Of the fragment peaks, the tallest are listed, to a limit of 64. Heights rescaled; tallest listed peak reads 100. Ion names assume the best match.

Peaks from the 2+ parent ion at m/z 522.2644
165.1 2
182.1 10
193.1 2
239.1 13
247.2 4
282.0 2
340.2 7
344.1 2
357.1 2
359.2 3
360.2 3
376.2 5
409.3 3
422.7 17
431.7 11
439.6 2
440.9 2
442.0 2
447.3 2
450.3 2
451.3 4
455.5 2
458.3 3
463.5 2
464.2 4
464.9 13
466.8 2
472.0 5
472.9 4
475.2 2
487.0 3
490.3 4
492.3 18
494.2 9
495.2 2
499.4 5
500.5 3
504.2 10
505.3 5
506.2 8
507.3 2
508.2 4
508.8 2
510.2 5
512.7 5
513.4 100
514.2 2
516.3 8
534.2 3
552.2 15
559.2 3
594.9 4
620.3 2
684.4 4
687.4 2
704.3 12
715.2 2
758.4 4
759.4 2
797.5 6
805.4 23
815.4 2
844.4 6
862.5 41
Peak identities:
182.1,y1
239.1,y2
340.2,y3
492.3,b2
513.4,parent-H2O++
534.2,y5-H2O
552.2,y5
704.3,b4
715.2,y6
805.4,b5
844.4,b6-H2O
862.5,b6
Ranking: {"[TMT6plex]-VYPDTGY": "99%"}
Modified residues: a TMT 6/10/11-plex tag on the N-terminus
Elemental formula: C46[13C]4H71N8[15N]O15
Monoisotopic mass: 1042.5174 Da
Error: -3.0 ppm
Backbone bonds with an ion: 5 of 6
Protein match: Serine hydroxymethyltransferase (Shmt1, Q6TXG7)
Location: 371-377
Organism: Rattus norvegicus
Order not shown by the fragments: P3-D4

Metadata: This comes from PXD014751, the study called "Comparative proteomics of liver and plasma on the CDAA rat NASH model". Species of origin: Rattus norvegicus. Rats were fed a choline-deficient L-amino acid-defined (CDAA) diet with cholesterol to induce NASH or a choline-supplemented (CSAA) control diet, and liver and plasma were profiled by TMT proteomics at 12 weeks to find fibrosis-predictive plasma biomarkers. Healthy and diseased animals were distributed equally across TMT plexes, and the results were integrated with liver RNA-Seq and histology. The protease used was trypsin. Tandem mass spectra were obtained on Orbitrap Fusion Lumos by means of CID fragmentation. The fragment scans are low resolution (about ±0.5 m/z).